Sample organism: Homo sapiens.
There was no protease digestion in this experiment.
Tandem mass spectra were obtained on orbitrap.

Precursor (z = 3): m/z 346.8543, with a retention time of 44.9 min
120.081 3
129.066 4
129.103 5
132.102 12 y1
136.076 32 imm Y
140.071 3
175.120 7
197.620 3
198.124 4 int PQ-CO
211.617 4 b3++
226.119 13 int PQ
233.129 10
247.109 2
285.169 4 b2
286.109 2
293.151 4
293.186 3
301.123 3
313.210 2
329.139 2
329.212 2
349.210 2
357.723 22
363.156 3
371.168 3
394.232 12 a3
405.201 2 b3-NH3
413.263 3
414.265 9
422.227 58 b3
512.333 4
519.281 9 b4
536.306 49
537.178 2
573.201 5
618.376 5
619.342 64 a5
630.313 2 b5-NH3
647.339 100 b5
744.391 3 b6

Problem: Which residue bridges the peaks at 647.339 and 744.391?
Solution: Observed difference: 97.052. Matching residue: proline (P). Residue mass: 97.053.

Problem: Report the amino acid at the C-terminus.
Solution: Residue: leucine or isoleucine (L/I).

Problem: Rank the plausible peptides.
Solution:
1) RQHPQPYI | very strong